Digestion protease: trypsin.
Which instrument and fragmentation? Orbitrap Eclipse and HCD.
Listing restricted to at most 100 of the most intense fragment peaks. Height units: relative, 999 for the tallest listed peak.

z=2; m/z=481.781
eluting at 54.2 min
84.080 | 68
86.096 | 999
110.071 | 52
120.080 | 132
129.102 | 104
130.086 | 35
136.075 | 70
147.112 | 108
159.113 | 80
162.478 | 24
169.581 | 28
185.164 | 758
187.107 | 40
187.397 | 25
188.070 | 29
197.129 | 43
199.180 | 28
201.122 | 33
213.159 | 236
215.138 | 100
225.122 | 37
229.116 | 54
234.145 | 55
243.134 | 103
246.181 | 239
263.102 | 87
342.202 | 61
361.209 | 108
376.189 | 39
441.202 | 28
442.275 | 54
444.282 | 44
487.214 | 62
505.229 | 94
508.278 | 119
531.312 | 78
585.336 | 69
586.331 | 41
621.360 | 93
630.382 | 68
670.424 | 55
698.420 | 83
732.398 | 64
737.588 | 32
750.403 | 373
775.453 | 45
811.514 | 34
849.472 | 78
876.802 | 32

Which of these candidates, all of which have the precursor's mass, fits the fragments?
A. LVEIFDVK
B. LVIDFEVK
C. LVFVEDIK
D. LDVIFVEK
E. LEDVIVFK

Option: A; peptide: LVEIFDVK.

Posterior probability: 99%
Annotation: 84.080 [immonium K-17] | 86.096 [immonium L/I] | 120.080 [immonium F] | 129.102 [y1-18] | 130.086 [y1-17] | 147.112 [y1] | 185.164 [a2] | 201.122 [int VE-28] | 213.159 [b2] | 215.138 [int EI-28] | 225.122 [int EI-18] | 229.116 [int VE] | 243.134 [int EI] | 246.181 [y2] | 263.102 [int FD] | 342.202 [b3] | 361.209 [y3] | 376.189 [int IFD] | 505.229 [int EIFD] | 508.278 [y4] | 621.360 [y5] | 732.398 [y6-18] | 750.403 [y6] | 849.472 [y7]
Looks chimeric with: IRVESLLVSPISK [z=3] - 234.145 [y2] | 444.282 [y4] | 531.312 [y5] | 585.336 [b5] | 630.382 [y6] | 698.420 [b6]